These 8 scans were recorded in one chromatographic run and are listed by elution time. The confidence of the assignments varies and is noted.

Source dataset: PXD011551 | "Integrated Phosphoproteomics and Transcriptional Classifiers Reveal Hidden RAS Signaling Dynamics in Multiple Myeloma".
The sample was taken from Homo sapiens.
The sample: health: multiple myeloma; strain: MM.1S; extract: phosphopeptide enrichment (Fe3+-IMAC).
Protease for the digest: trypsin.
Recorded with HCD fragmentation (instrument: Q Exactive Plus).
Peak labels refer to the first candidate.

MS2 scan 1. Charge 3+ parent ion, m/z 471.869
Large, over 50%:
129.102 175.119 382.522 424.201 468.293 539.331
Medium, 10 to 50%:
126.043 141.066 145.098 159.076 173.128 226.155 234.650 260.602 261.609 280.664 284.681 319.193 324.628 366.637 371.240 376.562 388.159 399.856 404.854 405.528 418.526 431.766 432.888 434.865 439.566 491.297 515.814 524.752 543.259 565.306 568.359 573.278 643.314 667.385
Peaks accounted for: no ion series assigned
Peptide call: not identified

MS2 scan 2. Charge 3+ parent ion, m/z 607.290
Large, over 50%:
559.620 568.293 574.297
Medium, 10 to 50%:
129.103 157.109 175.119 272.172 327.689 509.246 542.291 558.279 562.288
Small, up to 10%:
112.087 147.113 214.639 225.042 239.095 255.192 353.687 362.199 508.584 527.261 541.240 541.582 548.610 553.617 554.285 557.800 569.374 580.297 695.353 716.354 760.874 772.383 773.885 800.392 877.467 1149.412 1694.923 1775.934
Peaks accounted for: no ion series assigned
Peptide call: no peptide assigned

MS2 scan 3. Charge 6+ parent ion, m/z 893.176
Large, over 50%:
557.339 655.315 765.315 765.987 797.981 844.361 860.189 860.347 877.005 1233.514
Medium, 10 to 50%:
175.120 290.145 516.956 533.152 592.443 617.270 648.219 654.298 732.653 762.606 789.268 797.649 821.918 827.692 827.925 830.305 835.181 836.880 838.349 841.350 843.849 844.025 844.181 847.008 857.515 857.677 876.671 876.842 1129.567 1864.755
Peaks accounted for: no ion series assigned
Peptide call: not identified

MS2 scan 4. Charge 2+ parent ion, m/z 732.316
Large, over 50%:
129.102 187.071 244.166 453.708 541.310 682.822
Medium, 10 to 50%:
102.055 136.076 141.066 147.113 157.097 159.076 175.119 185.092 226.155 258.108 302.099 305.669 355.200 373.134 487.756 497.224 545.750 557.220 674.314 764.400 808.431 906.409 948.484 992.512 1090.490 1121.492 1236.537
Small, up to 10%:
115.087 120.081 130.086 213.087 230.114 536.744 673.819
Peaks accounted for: no ion series assigned
Peptide call: no reliable match

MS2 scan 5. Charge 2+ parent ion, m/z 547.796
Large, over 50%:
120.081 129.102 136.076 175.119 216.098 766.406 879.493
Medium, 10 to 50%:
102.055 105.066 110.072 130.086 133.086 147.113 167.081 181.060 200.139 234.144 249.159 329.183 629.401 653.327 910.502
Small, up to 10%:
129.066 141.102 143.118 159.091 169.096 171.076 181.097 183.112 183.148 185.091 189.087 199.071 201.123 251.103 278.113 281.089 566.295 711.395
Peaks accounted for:
175.119  y1 +R
566.295  y4 +YID
653.327  y5 +S
766.406  y6 +L
879.493  y7 +L
216.098  b2 +SQ
329.183  b3 +L
199.071  b2-NH3
183.112  internal-LS-H2O
201.123  internal-LS
251.103  internal-SY
136.076  immonium Y
Peptide call: SQLLSYIDR - probable

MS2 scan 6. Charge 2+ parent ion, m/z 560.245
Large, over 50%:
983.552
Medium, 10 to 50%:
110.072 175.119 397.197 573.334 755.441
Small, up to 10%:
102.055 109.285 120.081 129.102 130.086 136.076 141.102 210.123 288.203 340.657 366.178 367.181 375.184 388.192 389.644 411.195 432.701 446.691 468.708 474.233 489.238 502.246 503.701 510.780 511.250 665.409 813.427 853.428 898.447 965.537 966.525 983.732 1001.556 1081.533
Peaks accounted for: no ion series assigned
Peptide call: unknown

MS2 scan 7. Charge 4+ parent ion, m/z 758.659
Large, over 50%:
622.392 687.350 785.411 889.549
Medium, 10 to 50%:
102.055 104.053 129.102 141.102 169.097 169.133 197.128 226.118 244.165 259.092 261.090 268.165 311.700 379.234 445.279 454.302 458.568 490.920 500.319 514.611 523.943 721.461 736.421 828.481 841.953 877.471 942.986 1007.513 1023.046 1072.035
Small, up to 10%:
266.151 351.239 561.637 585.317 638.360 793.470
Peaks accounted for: no ion series assigned
Peptide call: no reliable match

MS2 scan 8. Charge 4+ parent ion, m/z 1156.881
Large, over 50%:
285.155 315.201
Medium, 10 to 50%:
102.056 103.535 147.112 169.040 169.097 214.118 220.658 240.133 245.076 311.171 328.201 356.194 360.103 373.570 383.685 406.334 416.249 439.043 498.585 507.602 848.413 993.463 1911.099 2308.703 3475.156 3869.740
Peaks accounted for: no ion series assigned
Peptide call: unassigned